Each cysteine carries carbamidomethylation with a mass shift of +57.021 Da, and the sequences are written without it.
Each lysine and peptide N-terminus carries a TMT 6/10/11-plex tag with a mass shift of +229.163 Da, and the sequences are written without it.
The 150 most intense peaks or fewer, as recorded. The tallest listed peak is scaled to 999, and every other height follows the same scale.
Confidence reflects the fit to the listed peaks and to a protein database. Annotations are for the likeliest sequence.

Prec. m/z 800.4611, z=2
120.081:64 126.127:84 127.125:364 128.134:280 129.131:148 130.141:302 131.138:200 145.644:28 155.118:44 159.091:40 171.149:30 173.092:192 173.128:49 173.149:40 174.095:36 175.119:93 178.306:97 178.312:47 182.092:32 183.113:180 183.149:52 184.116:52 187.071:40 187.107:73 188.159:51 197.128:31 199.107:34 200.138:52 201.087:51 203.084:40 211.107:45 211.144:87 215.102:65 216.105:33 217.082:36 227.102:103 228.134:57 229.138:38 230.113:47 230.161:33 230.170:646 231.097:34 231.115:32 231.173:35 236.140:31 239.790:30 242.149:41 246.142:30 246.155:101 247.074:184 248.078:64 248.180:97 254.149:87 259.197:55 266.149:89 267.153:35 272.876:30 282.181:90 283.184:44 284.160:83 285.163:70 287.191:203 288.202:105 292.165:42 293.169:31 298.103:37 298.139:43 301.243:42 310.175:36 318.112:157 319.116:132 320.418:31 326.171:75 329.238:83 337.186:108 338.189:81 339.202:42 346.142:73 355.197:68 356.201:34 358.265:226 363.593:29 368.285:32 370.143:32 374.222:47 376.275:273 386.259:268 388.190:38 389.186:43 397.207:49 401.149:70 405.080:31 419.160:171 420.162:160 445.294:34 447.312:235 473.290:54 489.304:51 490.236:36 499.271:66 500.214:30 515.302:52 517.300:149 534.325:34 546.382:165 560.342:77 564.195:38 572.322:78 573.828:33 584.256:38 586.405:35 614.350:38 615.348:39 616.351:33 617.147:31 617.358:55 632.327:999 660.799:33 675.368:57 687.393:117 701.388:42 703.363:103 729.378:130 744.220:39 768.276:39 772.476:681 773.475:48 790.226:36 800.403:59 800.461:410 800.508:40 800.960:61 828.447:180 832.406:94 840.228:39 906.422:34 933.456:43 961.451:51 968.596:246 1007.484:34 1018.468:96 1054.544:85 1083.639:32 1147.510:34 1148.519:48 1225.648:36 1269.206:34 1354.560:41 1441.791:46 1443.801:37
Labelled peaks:
- b4, 632.327
- y5, 772.476
- tag ion, 230.170
- precursor++, 800.461
- reporter ion, 127.125
- reporter ion, 130.141
- reporter ion, 128.134
- y1, 376.275
- b2, 386.259
- y7, 968.596
- y2, 447.312
- a2, 358.265
- b1, 287.191
- reporter ion, 131.138
- b6, 828.447
- y3, 546.382
- b3, 517.300
- reporter ion, 129.131
- b5, 729.378
- b8, 1054.544
- reporter ion, 126.127
- internal VPE, 326.171
- internal VMD, 346.142
- precursor++ isotope, 800.960
- a1, 259.197
- a3, 489.304
- internal PEVA, 397.207
- y5 isotope, 773.475
- a5, 701.388
- tag ion isotope, 231.173
First choice: GVMDPVPEVAK, probability 99%
Modifications: only the fixed ones | Elemental formula: C66[13C]8H124N14[15N]2O20S | Bonds covered: 9 of 10 | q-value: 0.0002 | Source protein: Sphingosine-1-phosphate lyase 1 (Sgpl1, Q8R0X7) | Protein positions: 293-303 | Order not fixed by the main ion series: P7-E8

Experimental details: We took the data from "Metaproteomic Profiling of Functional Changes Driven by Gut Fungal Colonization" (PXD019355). Organism(s): Mus musculus. Sample details: material: jejunal tissue. For digestion, trypsin was used. Tandem mass spectra were obtained on Orbitrap Fusion Lumos by means of HCD fragmentation.